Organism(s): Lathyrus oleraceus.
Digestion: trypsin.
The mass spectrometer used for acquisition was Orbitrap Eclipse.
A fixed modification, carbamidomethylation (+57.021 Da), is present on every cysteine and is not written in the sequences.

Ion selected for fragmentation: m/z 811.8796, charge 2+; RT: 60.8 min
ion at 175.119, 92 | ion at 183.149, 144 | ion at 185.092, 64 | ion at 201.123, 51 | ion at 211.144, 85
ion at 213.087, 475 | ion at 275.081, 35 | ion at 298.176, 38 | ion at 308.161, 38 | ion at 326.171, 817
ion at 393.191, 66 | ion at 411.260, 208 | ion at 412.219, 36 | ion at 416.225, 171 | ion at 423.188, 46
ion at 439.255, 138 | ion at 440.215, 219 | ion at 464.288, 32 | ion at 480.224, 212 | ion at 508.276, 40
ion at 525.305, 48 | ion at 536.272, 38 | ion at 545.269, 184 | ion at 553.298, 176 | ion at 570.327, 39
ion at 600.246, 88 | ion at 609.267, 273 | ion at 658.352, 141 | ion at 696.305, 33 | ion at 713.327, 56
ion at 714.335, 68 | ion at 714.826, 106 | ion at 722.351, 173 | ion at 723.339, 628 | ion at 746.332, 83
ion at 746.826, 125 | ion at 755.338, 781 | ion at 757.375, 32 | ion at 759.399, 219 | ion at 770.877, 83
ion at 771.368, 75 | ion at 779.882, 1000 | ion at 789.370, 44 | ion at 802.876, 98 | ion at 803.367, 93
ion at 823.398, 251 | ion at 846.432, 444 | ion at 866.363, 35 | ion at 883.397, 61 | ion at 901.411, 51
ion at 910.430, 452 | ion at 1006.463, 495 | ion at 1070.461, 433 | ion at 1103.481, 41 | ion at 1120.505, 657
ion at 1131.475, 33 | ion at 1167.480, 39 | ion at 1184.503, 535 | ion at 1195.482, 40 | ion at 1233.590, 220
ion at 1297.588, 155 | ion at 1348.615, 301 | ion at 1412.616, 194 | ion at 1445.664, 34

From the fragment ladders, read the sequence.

Precursor m/z 811.8796, charge 2+, neutral mass 1621.745 Da.

We read the y series from the C-terminus, starting from water plus a proton (19.018):
y1 175.119: +156.101 = R
y3 393.191: +218.072 = a gap, perhaps A + M(+15.99), or M + S
y4 480.224: +87.033 = S
y5 609.267: +129.043 = E
y6 722.351: +113.084 = L/I
y7 823.398: +101.047 = T
y8 910.430: +87.032 = S
y9 1070.461: +160.031 = C(+57.02)
y10 1184.503: +114.042 = N
y11 1297.588: +113.085 = L/I
y12 1412.616: +115.028 = D
MH+ exceeds the last y ion by 210.14, corresponding to a gap, perhaps L/I + P

b ladder (N-terminus first), start = proton (1.007):
b2 211.144: +210.137 = a gap, perhaps L/I + P
b3 326.171: +115.027 = D
b4 439.255: +113.084 = L/I
b5 553.298: +114.043 = N
b6 713.327: +160.029 = C(+57.02)
b8 901.411: +188.084 = a gap, perhaps S + T

Partial sequence: {210.137}DLNCSTLES{218.072}R. Read L as L or I.

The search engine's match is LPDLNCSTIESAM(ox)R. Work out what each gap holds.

210.137 Da is LP, whose residues add up to 210.137.
218.072 Da is AM(ox), whose residues add up to 218.073.
Peptide mass: 1621.744 Da (calculated).

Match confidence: 0.99
Labelled peaks: 175.119 (y1+); 183.149 (a2+); 185.092 (internal PD-CO); 211.144 (b2+); 213.087 (internal PD); 275.081 (internal NC); 298.176 (a3+); 308.161 (b3-H2O+); 326.171 (b3+); 393.191 (y3+); 411.260 (a4+); 416.225 (y4-CH4SO+); 439.255 (b4+); 440.215 (internal PDLN); 480.224 (y4+); 525.305 (a5+); 536.272 (b5-NH3+); 545.269 (y5-CH4SO+); 553.298 (b5+); 600.246 (internal PDLNC); 609.267 (y5+); 658.352 (y6-CH4SO+); 696.305 (b6-NH3+); 713.327 (b6+); 722.351 (y6+); 723.339 (y13-CH4SO++); 746.332 (y13-H2O++); 746.826 (y13-NH3++); 755.338 (y13++); 759.399 (y7-CH4SO+); 779.882 (p-CH4SO++); 802.876 (p-H2O++); 803.367 (p-NH3++); 823.398 (y7+); 846.432 (y8-CH4SO+); 883.397 (b8-H2O+); 901.411 (b8+); 910.430 (y8+); 1006.463 (y9-CH4SO+); 1070.461 (y9+); 1120.505 (y10-CH4SO+); 1167.480 (y10-NH3+); 1184.503 (y10+); 1233.590 (y11-CH4SO+); 1297.588 (y11+); 1348.615 (y12-CH4SO+); 1412.616 (y12+); 1445.664 (y13-CH4SO+)